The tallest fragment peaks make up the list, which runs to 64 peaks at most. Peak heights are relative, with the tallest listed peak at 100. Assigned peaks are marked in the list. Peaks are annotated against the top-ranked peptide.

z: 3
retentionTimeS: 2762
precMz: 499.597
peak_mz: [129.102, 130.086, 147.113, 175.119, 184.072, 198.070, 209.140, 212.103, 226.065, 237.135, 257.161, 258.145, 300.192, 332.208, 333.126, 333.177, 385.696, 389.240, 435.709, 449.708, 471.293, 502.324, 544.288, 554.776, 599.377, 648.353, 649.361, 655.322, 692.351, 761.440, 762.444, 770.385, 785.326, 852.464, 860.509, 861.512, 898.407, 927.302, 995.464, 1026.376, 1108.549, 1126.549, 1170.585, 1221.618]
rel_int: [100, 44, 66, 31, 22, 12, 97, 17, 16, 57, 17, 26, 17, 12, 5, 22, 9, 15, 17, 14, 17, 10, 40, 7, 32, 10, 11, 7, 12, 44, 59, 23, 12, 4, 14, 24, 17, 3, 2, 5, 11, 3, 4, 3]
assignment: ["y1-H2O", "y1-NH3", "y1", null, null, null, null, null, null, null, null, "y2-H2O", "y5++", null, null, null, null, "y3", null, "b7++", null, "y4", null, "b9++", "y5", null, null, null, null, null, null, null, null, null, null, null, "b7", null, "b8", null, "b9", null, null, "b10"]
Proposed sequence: KFAEMYQPLLEK (probable)
Monoisotopic mass: 1495.7745 Da
Intensity explained: 37%
Bond coverage: 5 of 11
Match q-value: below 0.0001
Residues the ladder does not order: K1-Q7

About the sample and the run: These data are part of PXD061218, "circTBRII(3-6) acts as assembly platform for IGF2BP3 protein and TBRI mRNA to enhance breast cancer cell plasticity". Species: Homo sapiens. Recorded for this sample: strain: MDA-MB-231; material: cell lysate; extract: RNA pull-down with biotinylated antisense probe, on-bead tryptic digest. Enzyme used for proteolysis: trypsin. Acquisition: HCD on Orbitrap Exploris 480.